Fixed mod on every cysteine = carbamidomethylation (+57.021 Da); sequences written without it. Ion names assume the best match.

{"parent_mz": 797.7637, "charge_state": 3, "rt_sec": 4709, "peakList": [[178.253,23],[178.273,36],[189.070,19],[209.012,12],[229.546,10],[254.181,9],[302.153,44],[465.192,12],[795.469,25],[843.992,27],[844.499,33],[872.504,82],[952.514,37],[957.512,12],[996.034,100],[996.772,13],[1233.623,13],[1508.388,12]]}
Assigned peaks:
m/z 795.47: y14++
m/z 843.99: y15++ +P
m/z 872.50: y16++ +G
m/z 952.51: y17++ +C
m/z 996.03: y18++ +S
m/z 189.07: b2 +MG
m/z 302.15: b3 +L
m/z 844.50: y15++ isotope
Possible peptides:
1) MGLVSCGPPPQLPLAQIFGRPR 0.90
Elemental formula: C107H175N31O27S2
Intensity explained: 71%
Backbone bonds with an ion: 7 of 21
Precursor neutral mass: 2390.269 Da
Order not fixed by the main ion series: M1-G2, P9-R22

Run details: Taxonomy: Mus musculus. Sample details: material: brain; time: adult; extract: 80S ribosome (monosome) proteins. Proteins were digested with trypsin. Fragmentation by HCD; spectra measured on Orbitrap Fusion Lumos.